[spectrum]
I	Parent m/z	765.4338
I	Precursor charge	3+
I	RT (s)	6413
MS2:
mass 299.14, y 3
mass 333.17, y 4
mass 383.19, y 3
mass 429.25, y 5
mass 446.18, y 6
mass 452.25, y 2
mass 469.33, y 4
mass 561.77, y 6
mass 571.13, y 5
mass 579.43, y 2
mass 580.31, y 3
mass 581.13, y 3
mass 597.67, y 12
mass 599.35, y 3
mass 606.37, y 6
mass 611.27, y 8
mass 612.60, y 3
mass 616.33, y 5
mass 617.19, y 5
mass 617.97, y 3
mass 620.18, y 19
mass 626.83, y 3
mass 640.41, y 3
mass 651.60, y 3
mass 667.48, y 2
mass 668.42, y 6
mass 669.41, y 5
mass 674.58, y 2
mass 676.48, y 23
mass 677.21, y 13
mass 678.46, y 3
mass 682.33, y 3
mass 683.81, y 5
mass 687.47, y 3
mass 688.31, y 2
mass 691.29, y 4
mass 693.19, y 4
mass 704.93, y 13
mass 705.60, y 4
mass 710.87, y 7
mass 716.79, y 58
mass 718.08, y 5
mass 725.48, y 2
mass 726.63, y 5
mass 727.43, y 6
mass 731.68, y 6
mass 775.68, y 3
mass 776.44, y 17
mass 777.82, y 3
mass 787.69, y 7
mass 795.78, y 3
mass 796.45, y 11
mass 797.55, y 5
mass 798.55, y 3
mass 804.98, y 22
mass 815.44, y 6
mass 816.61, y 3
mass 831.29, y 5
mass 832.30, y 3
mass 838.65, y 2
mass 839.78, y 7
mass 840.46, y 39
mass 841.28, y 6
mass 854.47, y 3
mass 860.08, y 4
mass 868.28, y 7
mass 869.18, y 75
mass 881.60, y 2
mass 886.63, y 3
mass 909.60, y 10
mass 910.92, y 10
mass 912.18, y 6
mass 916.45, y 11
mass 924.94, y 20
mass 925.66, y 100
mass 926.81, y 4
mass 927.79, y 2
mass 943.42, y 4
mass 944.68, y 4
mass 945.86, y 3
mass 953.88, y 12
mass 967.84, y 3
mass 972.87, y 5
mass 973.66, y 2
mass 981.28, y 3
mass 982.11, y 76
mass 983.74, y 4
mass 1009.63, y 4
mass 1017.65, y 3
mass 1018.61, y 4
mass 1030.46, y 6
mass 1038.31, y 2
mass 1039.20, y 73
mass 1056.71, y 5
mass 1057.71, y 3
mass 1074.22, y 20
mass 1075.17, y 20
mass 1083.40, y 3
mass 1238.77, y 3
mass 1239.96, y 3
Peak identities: 333.17 (y3); 446.18 (y4); 616.33 (y6); 687.47 (y7); 815.44 (y9); 943.42 (y11); 1056.71 (y12); 953.88 (y20^2); 1238.77 (b11); 620.18 (b11^2); 676.48 (b12^2); 704.93 (b13^2); 776.44 (b15^2); 840.46 (b17^2); 924.94 (b19^2); 1074.22 (b22^2); 716.79 (b22^3); 916.45 (b19-H2O^2 or b19-NH3^2); 816.61 (y9+i); 1057.71 (y12+i); 1239.96 (b11+i)
Best hit: IKFVSLVHNTVLGAAGAGILNAE - 99%
Modified residues: none
Molecular formula: C104H172N28O30
Monoisotopic mass: 2293.2794 Da
Cleavages seen: 11 of 22
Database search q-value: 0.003
Protein match: Aspartate-semialdehyde dehydrogenase (hom2, P78780)
Precursor neutral mass: 2293.280 Da

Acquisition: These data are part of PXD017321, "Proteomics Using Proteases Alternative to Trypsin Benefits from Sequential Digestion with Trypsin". Taxon: Schizosaccharomyces pombe OY26. Instrument: LTQ Orbitrap Elite (fragmentation by CID). Fragments were measured at unit resolution, so match them within 0.5 m/z.